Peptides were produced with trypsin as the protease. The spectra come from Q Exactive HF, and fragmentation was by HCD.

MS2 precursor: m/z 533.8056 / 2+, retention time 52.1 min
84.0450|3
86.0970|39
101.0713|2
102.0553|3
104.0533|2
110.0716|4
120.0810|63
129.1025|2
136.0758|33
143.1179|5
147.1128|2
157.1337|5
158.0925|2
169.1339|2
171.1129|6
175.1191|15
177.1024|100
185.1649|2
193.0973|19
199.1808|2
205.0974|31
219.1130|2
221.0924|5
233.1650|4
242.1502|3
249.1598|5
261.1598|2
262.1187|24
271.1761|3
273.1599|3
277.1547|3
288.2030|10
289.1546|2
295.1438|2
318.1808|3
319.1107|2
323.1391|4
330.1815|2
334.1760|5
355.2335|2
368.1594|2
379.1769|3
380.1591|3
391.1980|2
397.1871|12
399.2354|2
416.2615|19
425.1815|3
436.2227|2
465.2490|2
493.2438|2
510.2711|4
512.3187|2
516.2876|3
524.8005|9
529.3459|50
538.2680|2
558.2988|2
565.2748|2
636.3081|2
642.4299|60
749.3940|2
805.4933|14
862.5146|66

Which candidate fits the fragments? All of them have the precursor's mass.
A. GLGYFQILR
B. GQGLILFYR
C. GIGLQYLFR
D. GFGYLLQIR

D, peptide GFGYLLQIR. Count of matched b and y ions: 6 for A, 1 for B, 2 for C and 11 for D.

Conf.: 0.99
Peak identities: 177.10 a2, 862.51 y7, 120.08 F immonium, 642.43 y5, 529.35 y4, 86.10 L/I immonium, 136.08 Y immonium, 205.10 b2, 262.12 b3, 416.26 y3, 193.10 GY-CO internal, 175.12 y1, 805.49 y6, 397.19 a4, 288.20 y2, 524.80 precursor-H2O^2, 334.18 GYL internal, 221.09 GY internal, 249.16 YL-CO internal, 510.27 a5, 271.18 y2-NH3, 425.18 b4, 242.15 LQ internal, 277.15 YL internal, 84.05 Q-NH3 immonium, 355.23 LLQ internal, 101.07 Q immonium, 158.09 y1-NH3, 399.24 y3-NH3, 512.32 y4-NH3, 368.16 FGY internal, 538.27 b5